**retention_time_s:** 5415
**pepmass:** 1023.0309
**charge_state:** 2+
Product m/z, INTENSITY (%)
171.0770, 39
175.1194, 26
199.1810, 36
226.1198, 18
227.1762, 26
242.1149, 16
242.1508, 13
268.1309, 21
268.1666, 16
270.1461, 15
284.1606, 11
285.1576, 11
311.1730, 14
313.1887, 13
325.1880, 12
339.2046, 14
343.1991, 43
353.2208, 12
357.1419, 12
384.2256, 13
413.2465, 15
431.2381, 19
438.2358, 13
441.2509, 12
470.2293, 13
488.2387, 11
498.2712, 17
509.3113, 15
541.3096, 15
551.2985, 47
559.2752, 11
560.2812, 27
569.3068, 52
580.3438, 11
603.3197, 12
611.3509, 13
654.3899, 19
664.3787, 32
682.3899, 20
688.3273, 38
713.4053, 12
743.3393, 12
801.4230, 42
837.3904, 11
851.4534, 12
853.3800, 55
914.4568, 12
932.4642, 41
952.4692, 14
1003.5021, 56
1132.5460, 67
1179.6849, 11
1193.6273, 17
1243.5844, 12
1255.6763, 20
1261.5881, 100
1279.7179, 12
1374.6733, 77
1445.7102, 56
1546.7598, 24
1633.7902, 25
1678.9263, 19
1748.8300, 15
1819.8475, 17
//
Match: LLANSTALEEAMLQEQQR - 0.90
Theoretical neutral mass: 2044.0259 Da
Precursor mass error: +10.4 ppm
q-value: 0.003
Protein: Laminin subunit alpha-5 (LAMA5, O15230)
Residues: 2565-2582
Species: Homo sapiens
Observed mass: 2044.047 Da
Specificity: one end was not made by the enzyme
Residues whose order the peaks leave open: A3-N4, L13-Q14
Interpreted peaks: y1 = 175.1194 | a2 = 199.1810 | b2 = 227.1762 | int LQ = 242.1508 | y3 = 431.2381 | y4 = 560.2812 | y6 = 801.4230 | y7-H2O = 914.4568 | y7 = 932.4642 | y8 = 1003.5021 | y9 = 1132.5460 | y10-H2O = 1243.5844 | y10 = 1261.5881 | y11 = 1374.6733 | y12 = 1445.7102 | y13 = 1546.7598 | y14 = 1633.7902

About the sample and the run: The sample was sourced from Homo sapiens. Decellularized human lung and lymph node extracellular matrix scaffolds were profiled by proteomics to define tissue-specific ECM composition. The scaffolds serve as a model of metastatic colonization by cholangiocarcinoma organoids. This deposit covers the decellularized tissue samples, label-free. Conditions of this sample: material: decellularized lung tissue. The sample was digested using trypsin. For these measurements the instrument was Orbitrap Fusion Lumos and fragmentation was done by HCD.